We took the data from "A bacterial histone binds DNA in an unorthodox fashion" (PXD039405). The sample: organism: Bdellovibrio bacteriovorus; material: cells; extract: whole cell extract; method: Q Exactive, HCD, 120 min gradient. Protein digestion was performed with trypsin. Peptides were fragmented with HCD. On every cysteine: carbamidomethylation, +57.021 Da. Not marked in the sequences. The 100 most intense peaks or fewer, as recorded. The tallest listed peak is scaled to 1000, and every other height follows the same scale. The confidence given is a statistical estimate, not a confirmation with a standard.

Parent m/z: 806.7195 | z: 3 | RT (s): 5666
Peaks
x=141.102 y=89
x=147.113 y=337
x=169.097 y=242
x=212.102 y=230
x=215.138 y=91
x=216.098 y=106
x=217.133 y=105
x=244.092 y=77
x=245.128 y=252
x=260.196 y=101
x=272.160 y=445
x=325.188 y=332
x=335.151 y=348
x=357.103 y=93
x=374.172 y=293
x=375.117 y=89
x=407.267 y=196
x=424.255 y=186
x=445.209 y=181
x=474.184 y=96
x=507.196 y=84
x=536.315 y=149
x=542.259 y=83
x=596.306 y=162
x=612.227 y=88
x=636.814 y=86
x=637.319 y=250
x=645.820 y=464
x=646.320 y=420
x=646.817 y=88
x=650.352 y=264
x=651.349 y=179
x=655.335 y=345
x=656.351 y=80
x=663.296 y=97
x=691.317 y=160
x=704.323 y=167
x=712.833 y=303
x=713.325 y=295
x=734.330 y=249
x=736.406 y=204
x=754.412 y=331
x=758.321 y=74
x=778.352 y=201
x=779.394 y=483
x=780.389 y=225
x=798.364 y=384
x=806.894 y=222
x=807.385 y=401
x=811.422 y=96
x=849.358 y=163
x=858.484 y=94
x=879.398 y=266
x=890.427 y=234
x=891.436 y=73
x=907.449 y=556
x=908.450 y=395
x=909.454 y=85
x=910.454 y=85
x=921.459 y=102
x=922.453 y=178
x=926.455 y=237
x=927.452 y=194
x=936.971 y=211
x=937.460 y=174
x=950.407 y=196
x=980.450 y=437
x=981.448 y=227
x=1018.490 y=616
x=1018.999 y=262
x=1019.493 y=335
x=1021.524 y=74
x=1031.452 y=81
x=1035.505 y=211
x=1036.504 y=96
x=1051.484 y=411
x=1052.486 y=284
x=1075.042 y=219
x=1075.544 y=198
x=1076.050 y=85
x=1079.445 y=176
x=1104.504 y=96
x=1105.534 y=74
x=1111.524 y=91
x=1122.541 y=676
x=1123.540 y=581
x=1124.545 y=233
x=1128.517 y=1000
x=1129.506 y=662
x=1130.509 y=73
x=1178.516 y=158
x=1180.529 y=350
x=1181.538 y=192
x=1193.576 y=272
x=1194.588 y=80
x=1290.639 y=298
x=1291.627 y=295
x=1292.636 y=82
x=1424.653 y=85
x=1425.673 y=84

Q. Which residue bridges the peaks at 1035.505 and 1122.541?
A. They sit 87.036 apart, and that matches serine (S) (residue mass 87.032).

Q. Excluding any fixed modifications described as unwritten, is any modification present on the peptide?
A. No.

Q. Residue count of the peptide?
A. Residues: 22.

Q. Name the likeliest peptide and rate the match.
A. DSKPNIVGDSDPASQQENEFLK (almost certain)

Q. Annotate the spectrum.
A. 147.113 -> y1+ +K, 260.196 -> y2+ +L, 407.267 -> y3+ +F, 536.315 -> y4+ +E, 650.352 -> y5+ +N, 779.394 -> y6+ +E, 907.449 -> y7+ +Q, 1035.505 -> y8+ +Q, 1122.541 -> y9+ +S, 1193.576 -> y10+ +A, 1290.639 -> y11+ +P, 645.820 -> y11++, 542.259 -> b5+, 655.335 -> b6+ +I, 754.412 -> b7+ +V, 811.422 -> b8+ +G, 926.455 -> b9+ +D, 1128.517 -> b11+ +SD, 890.427 -> y7-NH3+, 1018.490 -> y8-NH3+, 1105.534 -> y9-NH3+, 636.814 -> y11-H2O++, 637.319 -> b6-H2O+, 736.406 -> b7-H2O+, 141.102 -> int PA-CO, 169.097 -> int PA, 212.102 -> int PN, 216.098 -> int SQ, 244.092 -> int EN, 325.188 -> int PNI, 375.117 -> int GDSD, 424.255 -> int PNIV, 596.306 -> int PNIVGD, 646.320 -> y11++ 13C, 646.817 -> y11++ 13C2, 891.436 -> y7-NH3+ 13C, 908.450 -> y7+ 13C, 909.454 -> y7+ 13C2, 910.454 -> y7+ 13C3, 927.452 -> b9+ 13C, 1019.493 -> y8-NH3+ 13C, 1036.504 -> y8+ 13C, 1123.540 -> y9+ 13C, 1124.545 -> y9+ 13C2, 1194.588 -> y10+ 13C

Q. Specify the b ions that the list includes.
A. b5, b6, b7, b8, b9 and b11.

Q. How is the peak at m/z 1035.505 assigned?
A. m/z 1035.505 is y8+: the last 8 residues (QQENEFLK), charge 1+.